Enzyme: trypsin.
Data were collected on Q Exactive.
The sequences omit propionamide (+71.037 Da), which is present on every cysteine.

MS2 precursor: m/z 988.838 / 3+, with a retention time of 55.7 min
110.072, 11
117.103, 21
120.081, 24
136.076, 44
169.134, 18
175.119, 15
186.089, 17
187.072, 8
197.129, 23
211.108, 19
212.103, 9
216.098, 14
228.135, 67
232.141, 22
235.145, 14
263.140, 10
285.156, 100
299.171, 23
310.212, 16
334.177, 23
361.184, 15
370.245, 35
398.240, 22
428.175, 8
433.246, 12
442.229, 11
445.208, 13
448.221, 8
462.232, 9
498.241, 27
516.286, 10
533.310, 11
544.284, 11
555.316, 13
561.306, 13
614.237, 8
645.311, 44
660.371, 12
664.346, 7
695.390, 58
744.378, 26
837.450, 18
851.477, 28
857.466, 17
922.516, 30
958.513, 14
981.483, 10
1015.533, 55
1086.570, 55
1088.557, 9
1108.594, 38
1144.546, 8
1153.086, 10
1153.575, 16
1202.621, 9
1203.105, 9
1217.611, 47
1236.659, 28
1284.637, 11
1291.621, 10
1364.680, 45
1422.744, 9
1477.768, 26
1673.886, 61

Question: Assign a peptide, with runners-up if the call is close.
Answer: VQGIYVGESQTEPVLFMAGTLVFHEGR
Assignment confidence: confident, 99%

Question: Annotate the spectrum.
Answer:
285.156	b3
228.135	b2
1673.886	y15
1015.533	y9
1086.570	y10
1217.611	y11
1364.680	y12
645.311	y5
136.076	immonium Y
370.245	a4
498.241	y4
1477.768	y13
744.378	y6
120.081	immonium F
299.171	int. QGI
197.129	int. PV
334.177	int. GIY
398.240	b4
232.141	y2
211.108	b2-17
169.134	int. PV-28
837.450	y15^2
857.466	y7
186.089	int. QG
310.212	int. PVL
361.184	y3
175.119	y1
216.098	int. SQ
235.145	int. YV-28
958.513	y8
561.306	b5
433.246	int. GIYV
660.371	b6
110.072	immonium H
533.310	a5
263.140	int. YV
1291.621	b12
462.232	int. QGIY
187.072	int. GE

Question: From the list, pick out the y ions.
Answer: y1, y2, y3, y4, y5, y6, y7, y8, y9, y10, y11, y12, y13 and y15.